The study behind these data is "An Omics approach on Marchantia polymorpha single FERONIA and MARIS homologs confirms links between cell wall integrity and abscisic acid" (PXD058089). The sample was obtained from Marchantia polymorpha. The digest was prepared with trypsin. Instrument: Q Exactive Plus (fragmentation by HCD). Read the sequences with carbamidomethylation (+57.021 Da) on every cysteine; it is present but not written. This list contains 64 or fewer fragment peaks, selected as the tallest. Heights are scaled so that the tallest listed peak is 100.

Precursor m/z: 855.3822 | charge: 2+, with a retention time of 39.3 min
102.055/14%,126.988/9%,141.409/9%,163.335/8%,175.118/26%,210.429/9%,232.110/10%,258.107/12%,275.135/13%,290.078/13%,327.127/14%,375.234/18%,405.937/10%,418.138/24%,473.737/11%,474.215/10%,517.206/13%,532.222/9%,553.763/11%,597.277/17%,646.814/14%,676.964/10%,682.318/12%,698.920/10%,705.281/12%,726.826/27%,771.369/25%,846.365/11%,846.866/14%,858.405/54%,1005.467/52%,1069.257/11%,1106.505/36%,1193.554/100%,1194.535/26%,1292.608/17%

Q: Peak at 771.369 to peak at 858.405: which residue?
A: It works out to 87.036, which fits serine (S) (residue mass 87.032).

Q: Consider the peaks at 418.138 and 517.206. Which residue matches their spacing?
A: The difference is 99.068, which corresponds to valine (V), residue mass 99.068.

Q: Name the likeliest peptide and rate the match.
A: GAECVSTFSGHSDTVR
Est. probability: 0.99

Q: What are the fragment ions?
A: 102.055: imm E, 175.118: y1, 258.107: b3, 290.078: internal EC, 375.234: y3, 418.138: b4, 517.206: b5, 553.763: y10++, 597.277: y11++, 646.814: y12++, 705.281: b7, 726.826: y13++, 771.369: y7, 846.365: prec-H2O++, 846.866: prec-NH3++, 858.405: y8, 1005.467: y9, 1106.505: y10, 1193.554: y11, 1292.608: y12

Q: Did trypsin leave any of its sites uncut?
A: No.

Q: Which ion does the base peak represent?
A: The identity of the m/z 1193.554 peak is y11: the last 11 residues (STFSGHSDTVR), charge 1+.

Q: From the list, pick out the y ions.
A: y1, y3, y7, y8, y9, y10, y11, y12 and y13.

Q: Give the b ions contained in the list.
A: b3, b4, b5 and b7.